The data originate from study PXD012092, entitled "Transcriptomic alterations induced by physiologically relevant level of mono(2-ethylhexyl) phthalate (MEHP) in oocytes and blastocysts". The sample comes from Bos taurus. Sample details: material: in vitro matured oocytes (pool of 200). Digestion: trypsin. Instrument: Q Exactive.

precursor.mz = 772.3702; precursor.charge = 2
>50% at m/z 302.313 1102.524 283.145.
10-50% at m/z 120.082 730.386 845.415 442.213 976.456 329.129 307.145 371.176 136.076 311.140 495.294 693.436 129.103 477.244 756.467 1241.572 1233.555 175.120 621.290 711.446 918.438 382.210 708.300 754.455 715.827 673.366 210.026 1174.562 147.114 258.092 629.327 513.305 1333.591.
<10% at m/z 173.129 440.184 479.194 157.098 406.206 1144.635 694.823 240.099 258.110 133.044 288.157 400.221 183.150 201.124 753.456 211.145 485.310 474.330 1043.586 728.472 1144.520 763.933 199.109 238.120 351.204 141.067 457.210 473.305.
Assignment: LPC[Carbamidomethyl]APSPITQGDC[Carbamidomethyl]K
Posterior probability: 99%
Formula: C64H106N18O22S2
Calculated monoisotopic mass: 1542.7170 Da
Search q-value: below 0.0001
Species: Bos taurus
Stretches of unproven order: P5-S6, P7-I8, T9-Q10, G11-D12
Fragment ions:
ion	m/z
y1-H2O	129.103
immonium C(cam)	133.044
y1	147.114
a2	183.150
b2	211.145
y2	307.145
int(PC[Carbamidomethyl]A)	329.129
b3	371.176
int(ITQG)	400.221
b4	442.213
y4	479.194
y6	708.300
y13²⁺	715.827
y8	918.438
y10	1102.524
y12	1333.591